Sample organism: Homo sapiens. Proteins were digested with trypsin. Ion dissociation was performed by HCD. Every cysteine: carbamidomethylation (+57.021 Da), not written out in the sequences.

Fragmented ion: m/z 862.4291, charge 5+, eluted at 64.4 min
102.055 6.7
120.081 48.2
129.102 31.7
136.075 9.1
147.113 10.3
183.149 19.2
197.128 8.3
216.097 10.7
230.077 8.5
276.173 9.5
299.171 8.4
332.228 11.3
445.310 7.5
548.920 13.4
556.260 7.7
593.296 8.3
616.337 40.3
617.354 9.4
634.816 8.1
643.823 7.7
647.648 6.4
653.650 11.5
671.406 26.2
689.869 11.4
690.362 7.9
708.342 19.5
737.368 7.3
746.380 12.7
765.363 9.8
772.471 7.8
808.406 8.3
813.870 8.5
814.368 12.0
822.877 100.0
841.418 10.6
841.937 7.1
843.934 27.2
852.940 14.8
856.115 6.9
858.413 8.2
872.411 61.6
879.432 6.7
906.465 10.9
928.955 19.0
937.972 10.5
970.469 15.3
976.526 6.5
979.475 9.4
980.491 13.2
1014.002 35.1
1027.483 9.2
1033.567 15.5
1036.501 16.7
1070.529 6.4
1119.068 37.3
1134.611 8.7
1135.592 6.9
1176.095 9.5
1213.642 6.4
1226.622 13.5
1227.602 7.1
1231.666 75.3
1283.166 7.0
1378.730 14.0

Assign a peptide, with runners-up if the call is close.
FKELVTHGDASTENDVLTNPISEETTTFPTGGFTPEIGKK (prob. 0.99)

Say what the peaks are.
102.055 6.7 imm E
120.081 48.2 imm F
129.102 31.7 y1-H2O
136.075 9.1 none
147.113 10.3 y1
183.149 19.2 none
197.128 8.3 none
216.097 10.7 int TN
230.077 8.5 int ND
276.173 9.5 b2
299.171 8.4 none
332.228 11.3 y3
445.310 7.5 y4
548.920 13.4 b15³⁺
556.260 7.7 int PISEE
593.296 8.3 b11²⁺
616.337 40.3 y12²⁺
617.354 9.4 none
634.816 8.1 b12-H2O²⁺
643.823 7.7 b12²⁺
647.648 6.4 none
653.650 11.5 none
671.406 26.2 y6
689.869 11.4 y13²⁺
690.362 7.9 none
708.342 19.5 b13²⁺
737.368 7.3 none
746.380 12.7 y21³⁺
765.363 9.8 b14²⁺
772.471 7.8 none
808.406 8.3 none
813.870 8.5 b15-H2O²⁺
814.368 12.0 b15-NH3²⁺
822.877 100.0 b15²⁺
841.418 10.6 none
841.937 7.1 none
843.934 27.2 none
852.940 14.8 none
856.115 6.9 none
858.413 8.2 none
872.411 61.6 b16²⁺
879.432 6.7 none
906.465 10.9 none
928.955 19.0 b17²⁺
937.972 10.5 none
970.469 15.3 none
976.526 6.5 none
979.475 9.4 b18²⁺
980.491 13.2 none
1014.002 35.1 y19²⁺
1027.483 9.2 b19-H2O²⁺
1033.567 15.5 y10
1036.501 16.7 b19²⁺
1070.529 6.4 none
1119.068 37.3 y21²⁺
1134.611 8.7 y11
1135.592 6.9 none
1176.095 9.5 y22²⁺
1213.642 6.4 y12-H2O
1226.622 13.5 y23²⁺
1227.602 7.1 none
1231.666 75.3 y12
1283.166 7.0 y24²⁺
1378.730 14.0 y13

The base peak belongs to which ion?
Assignment for m/z 822.877: b15²⁺, i.e. the first 15 residues (FKELVTHGDASTEND), charge 2+.

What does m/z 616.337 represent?
You are looking at y12²⁺ at m/z 616.337, which corresponds to the last 12 residues (PTGGFTPEIGKK), charge 2+.

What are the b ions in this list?
b2, b11, b12, b13, b14, b15, b16, b17, b18 and b19.

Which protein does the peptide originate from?
Sperm equatorial segment protein 1 (SPESP1, Q6UW49), residues 74 to 113.